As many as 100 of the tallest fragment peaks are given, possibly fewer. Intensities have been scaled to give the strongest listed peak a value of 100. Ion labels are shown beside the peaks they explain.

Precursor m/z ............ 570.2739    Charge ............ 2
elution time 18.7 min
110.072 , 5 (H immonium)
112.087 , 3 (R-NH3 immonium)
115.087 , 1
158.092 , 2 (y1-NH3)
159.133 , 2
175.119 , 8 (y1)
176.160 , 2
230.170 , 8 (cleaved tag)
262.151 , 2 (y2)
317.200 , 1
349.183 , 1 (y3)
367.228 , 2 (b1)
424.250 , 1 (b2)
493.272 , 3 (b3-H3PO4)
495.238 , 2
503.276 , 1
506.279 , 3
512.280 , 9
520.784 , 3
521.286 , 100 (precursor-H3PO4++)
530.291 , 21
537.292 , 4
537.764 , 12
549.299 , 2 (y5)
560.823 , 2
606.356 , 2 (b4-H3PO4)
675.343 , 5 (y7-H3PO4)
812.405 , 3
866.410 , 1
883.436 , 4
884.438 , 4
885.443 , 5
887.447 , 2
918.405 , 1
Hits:
* (tmt)-HGS(ph)LSSSR | secure, 98%
Modified residues: a TMT 6/10/11-plex tag on the N-terminus and phosphorylation on S3
Share of listed intensity explained: 63%
Protein match: Ras association (RalGDS/AF-6) and pleckstrin homology domains 1 (Raph1, F2Z3U3)
Protein positions: 1196-1203
Stretches of unproven order: L4-S5

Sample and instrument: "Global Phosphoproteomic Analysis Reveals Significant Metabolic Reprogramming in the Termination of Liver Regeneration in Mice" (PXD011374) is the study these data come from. The sample was sourced from Mus musculus. Recorded for this sample: material: liver; extract: phosphopeptides (IMAC enrichment). Cleaved with trypsin. The instrument was Q Exactive Plus, and the fragmentation method was HCD.